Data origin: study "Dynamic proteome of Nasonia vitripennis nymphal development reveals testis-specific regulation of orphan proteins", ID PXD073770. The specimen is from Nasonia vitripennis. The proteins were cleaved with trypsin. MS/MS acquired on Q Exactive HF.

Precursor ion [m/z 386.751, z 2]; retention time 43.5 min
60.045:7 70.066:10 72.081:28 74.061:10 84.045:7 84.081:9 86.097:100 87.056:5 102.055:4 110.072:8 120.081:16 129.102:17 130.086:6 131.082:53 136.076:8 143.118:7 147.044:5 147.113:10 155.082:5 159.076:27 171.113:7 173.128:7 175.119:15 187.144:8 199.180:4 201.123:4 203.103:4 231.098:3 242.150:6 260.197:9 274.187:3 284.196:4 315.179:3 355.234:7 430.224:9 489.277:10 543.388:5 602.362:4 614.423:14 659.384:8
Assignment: SAAGLLLK (prob. 99%)
Mods: none
Elemental formula: C35H65N9O10
Monoisotopic mass: 771.4854 Da
Intensity explained: 60%
Bond coverage: 4 of 7
Observed mass: 771.487 Da
Stretches of unproven order: S1-A2, G4-L6
What each peak is: a1 60.045 | imm(K-NH3) 84.081 | imm(L/I) 86.097 | y1-H2O 129.102 | y1-NH3 130.086 | a2 131.082 | int GL-CO 143.118 | y1 147.113 | b2 159.076 | int GL 171.113 | int AGL 242.150 | y2 260.197 | int GLL 284.196 | int AGLL 355.234 | y5 543.388 | y6 614.423